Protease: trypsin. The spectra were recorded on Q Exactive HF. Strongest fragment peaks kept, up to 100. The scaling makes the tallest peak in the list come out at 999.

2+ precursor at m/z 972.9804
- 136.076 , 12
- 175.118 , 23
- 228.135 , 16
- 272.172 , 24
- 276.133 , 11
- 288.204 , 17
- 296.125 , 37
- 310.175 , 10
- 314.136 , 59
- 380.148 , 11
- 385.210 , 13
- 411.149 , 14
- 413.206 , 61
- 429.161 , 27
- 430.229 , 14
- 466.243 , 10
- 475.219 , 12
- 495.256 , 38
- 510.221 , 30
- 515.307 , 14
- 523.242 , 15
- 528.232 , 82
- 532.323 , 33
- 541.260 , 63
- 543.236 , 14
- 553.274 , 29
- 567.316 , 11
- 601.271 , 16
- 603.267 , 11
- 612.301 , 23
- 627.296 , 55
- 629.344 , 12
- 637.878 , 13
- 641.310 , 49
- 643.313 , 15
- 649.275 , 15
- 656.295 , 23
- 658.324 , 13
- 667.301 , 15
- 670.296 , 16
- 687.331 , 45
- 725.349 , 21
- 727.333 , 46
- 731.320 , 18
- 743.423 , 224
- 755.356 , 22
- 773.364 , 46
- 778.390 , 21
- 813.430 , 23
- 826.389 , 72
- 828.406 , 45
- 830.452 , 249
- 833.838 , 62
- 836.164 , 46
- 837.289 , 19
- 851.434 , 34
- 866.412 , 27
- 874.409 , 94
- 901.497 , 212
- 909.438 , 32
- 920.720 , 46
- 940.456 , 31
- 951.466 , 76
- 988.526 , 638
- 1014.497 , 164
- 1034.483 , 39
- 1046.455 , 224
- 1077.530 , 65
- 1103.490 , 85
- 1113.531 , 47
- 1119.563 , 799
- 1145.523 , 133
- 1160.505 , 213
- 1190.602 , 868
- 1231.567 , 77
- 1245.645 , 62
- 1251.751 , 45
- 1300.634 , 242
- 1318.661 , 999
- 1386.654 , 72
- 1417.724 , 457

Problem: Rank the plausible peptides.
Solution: VDPSEVQAMSASPNPFLR - confident

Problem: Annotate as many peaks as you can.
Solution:
* 1318.661 = y(12)
* 1190.602 = y(11)
* 1119.563 = y(10)
* 988.526 = y(9)
* 1417.724 = y(13)
* 830.452 = y(7)
* 1300.634 = y(12)-18
* 743.423 = y(6)
* 901.497 = y(8)
* 528.232 = b(5)
* 826.389 = b(8)
* 541.260 = PSEVQ internal
* 413.206 = PSEV internal
* 314.136 = PSE internal
* 627.296 = b(6)
* 296.125 = PSE-18 internal
* 532.323 = y(4)
* 510.221 = b(5)-18
* 429.161 = DPSE internal
* 813.430 = y(7)-17
* 175.118 = y(1)
* 612.301 = PSEVQA internal
* 755.356 = b(7)
* 288.204 = y(2)
* 228.135 = VQ internal
* 515.307 = y(4)-17
* 629.344 = y(5)-17

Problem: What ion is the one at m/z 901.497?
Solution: m/z 901.497 = y(8); the last 8 residues (ASPNPFLR), charge 1+.

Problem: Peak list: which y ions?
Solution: y1, y2, y4, y6, y7, y8, y9, y10, y11, y12 and y13.